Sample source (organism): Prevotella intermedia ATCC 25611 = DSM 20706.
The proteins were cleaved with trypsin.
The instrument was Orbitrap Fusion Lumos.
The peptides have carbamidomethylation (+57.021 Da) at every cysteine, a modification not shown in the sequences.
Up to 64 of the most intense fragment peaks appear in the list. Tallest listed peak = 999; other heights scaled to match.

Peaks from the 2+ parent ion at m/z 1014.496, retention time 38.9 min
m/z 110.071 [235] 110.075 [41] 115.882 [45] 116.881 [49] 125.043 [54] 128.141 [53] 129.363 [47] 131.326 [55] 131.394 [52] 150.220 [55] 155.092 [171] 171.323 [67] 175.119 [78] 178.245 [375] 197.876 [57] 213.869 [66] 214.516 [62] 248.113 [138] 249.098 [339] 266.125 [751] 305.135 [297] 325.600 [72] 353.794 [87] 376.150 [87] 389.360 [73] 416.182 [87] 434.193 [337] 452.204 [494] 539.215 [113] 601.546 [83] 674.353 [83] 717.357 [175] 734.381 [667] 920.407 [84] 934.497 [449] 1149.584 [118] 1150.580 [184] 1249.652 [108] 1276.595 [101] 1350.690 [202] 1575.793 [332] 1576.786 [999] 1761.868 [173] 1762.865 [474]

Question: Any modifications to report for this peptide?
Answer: Yes. On the peptide: deamidation on N9.

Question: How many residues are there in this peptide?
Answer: Its length is 17 residues.

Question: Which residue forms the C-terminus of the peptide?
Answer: R, that is, arginine.

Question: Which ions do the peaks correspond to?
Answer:
ion	m/z
y(1) +R	175.12
y(6)	734.38
y(8) +SI	934.50
y(10) +TN(deam)	1150.58
y(11) +V	1249.65
y(12) +T	1350.69
y(14) +PE	1576.79
y(15) +W	1762.87
b(2) +HQ	266.13
b(3) +W	452.20
y(6)-NH3	717.36
b(2)-H2O	248.11
b(2)-NH3	249.10
b(3)-H2O	434.19
b(11)-H2O	1276.60
H immonium	110.07

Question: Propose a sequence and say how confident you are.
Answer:
#1 HQWPETVTN(deam)SIPPYTTR | 0.98

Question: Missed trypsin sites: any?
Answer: No.

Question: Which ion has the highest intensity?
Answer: Peak at m/z 1576.786, assigned y(14): the last 14 residues (PETVTNSIPPYTTR), charge 1+.

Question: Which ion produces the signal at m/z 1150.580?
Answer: The ion observed at m/z 1150.580 is y(10). It represents the last 10 residues (TNSIPPYTTR), charge 1+.